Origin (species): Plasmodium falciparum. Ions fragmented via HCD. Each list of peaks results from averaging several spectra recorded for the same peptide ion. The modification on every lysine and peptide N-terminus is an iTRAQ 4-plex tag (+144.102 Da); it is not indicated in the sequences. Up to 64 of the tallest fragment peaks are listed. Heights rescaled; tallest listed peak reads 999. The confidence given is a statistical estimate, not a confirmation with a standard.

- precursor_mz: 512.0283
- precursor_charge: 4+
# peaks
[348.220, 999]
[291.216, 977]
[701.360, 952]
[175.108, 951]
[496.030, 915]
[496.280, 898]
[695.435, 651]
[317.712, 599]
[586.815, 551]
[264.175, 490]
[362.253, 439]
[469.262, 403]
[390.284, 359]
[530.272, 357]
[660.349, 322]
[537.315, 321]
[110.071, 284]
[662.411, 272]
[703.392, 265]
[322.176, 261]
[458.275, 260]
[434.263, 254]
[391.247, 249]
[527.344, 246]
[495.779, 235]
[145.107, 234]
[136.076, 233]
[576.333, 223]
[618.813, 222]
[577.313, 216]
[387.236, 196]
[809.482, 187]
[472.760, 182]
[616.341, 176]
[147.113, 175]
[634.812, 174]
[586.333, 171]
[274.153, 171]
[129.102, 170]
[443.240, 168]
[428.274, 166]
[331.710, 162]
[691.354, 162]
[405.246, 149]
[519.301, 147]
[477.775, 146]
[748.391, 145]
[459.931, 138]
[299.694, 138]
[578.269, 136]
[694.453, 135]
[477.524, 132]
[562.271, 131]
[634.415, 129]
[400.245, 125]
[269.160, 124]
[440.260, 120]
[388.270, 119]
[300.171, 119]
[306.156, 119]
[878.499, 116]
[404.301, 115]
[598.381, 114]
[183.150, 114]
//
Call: RITFFIDRPDM(+15.99)MAK, 55%; else RITFFIDRPDMM(+15.99)AK, 45%
Localization is not certain.
Protein match: Aminopeptidase N (M1AAP, O96935); Residues: 325-338
Identified fragments (first sequence): y1 +K = 291.216 | y2 +A = 362.253 | y8++ = 562.271 | y9++ +I = 618.813 | b4 = 662.411 | b4++ = 331.710 | b5 +F = 809.482 | b5++ = 405.246 | b7++ +ID = 519.301 | b10++ +RPD = 703.392 | b10+++ = 469.262 | y4-CH4SO = 576.333 | y5-CH4SO = 691.354 | y8-CH4SO++ = 530.272 | y9-CH4SO++ = 586.815 | a4 = 634.415 | precursor-CH4SO++++ = 496.030 | tag ion = 145.107 | precursor-CH4SO++++ isotope = 496.280